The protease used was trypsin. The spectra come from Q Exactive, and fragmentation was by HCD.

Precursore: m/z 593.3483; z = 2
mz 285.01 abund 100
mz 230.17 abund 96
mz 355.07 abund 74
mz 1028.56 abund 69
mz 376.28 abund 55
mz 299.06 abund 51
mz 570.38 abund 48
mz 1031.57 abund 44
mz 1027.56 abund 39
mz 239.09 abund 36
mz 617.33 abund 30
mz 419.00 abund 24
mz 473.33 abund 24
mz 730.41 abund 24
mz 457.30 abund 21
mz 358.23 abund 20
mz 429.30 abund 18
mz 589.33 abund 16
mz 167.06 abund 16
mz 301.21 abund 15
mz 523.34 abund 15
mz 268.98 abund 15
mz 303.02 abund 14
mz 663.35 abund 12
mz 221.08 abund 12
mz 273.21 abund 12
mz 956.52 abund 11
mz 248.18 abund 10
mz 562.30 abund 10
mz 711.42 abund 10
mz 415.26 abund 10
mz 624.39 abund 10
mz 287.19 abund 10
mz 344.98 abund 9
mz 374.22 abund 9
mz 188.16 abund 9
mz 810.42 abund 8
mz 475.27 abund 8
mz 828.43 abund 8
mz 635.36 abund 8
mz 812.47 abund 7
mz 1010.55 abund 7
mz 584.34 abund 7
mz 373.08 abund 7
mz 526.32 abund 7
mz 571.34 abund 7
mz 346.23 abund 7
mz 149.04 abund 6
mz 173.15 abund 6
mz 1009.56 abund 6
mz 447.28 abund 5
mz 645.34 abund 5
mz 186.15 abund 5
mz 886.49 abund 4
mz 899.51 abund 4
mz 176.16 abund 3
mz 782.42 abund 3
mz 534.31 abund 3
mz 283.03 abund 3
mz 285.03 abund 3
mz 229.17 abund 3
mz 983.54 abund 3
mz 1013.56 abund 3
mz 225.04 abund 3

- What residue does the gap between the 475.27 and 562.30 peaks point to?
  Difference 87.03, in line with serine (S) (residue mass 87.03).

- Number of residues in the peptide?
  A total of 7 residues.

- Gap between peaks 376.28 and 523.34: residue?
  Spacing 147.06 -> phenylalanine (F), residue mass 147.07.

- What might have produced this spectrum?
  {"[TMT6plex]-GSTSTFK[TMT6plex]": 0.99}

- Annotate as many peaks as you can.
  tag ion = 230.17; b1 = 287.19; a2 = 346.23; b2 = 374.22; y1 = 376.28; a3 = 447.28; b3 = 475.27; y2 = 523.34; a4 = 534.31; b4 = 562.30; p-H2O 2+ = 584.34; y3 = 624.39; a5 = 635.36; b5-H2O = 645.34; b5 = 663.35; y4 = 711.42; a6 = 782.42; b6 = 810.42; y5 = 812.47; y6 = 899.51

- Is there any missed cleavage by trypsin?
  No site was missed.

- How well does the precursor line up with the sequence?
  The m/z calculates to 593.3476, so the error is +1.1 ppm.

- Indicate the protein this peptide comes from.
  Integrin beta-6 (ITGB6, P18564), residues 764 to 770.